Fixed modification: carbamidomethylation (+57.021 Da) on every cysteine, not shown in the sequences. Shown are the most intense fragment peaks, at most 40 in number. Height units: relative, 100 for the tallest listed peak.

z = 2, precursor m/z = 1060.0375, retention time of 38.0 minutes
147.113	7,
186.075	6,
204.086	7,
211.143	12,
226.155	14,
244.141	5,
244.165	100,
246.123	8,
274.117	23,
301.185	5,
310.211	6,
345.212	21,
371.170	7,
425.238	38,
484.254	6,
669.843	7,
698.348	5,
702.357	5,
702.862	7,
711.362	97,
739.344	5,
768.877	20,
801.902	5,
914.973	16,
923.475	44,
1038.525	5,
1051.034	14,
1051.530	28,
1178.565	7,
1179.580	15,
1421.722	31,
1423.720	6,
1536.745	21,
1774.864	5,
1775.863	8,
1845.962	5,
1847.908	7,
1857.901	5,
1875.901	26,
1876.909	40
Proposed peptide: SWPLVN[+0.9840]SRPTQICAYTPK
Assignment confidence: firm, 99%
Other contenders: none found
Protein match: Peptidase S1 domain-containing protein (NEZAVI_LOCUS10082, A0A9P0HFB8); Species: Nezara viridula
Ion assignments: 147.11 = y1, 211.14 = internal PL, 226.16 = y2-H2O, 244.14 = internal SR, 244.17 = y2, 246.12 = a2, 274.12 = b2, 310.21 = internal PLV, 345.21 = y3, 371.17 = b3, 425.24 = internal PLVN[+0.9840], 484.25 = b4, 698.35 = b6, 702.36 = y12-H2O²⁺, 702.86 = y12-H2O²⁺ M+1, 711.36 = y12²⁺, 739.34 = y6, 768.88 = y13²⁺, 914.97 = y16-NH3²⁺, 923.48 = y16²⁺, 1038.53 = b9, 1051.03 = p-H2O²⁺, 1051.53 = p-NH3²⁺, 1421.72 = y12, 1536.75 = y13, 1774.86 = b15, 1775.86 = b15 M+1, 1845.96 = y16, 1847.91 = a16, 1857.90 = b16-H2O, 1875.90 = b16, 1876.91 = b16 M+1

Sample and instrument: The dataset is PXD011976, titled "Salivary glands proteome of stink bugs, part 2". Sample source (organism): Nezara viridula. The sample: material: salivary glands; sex and stage: mature female; extract: soluble protein extract, trypsin digest. Digested with trypsin. What were the spectra measured on? Q Exactive Plus.